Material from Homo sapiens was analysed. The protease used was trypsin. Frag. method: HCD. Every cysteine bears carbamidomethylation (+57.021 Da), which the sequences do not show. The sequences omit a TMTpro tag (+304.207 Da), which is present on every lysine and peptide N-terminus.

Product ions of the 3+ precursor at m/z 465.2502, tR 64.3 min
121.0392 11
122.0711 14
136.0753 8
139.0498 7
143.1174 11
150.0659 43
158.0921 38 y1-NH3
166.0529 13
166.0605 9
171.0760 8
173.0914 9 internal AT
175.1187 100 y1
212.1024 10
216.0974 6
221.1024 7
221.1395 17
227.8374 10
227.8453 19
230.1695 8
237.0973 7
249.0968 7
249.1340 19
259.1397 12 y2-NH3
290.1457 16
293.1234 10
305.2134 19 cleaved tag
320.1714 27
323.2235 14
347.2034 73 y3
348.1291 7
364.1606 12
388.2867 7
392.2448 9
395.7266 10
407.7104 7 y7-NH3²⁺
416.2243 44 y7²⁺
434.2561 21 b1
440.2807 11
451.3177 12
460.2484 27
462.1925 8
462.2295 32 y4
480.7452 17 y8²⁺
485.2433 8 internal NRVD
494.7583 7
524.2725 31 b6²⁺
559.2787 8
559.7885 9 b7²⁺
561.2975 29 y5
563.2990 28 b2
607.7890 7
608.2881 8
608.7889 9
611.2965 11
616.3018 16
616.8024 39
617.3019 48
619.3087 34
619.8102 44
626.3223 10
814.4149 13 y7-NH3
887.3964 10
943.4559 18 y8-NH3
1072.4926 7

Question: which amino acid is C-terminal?
The residue is arginine (R).

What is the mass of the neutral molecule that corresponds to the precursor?
Applying (m/z − 1.00728) × 3 yields 1392.729 Da.

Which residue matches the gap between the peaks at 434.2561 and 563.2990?
The residue matching the gap of 129.0429 is glutamate (E), residue mass 129.0426.

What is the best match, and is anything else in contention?
* EENRVDATR, probability 99%

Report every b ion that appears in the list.
b1, b2, b6 and b7.

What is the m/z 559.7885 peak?
Ion b7²⁺ is the peak at m/z 559.7885: the first 7 residues (EENRVDA), charge 2+.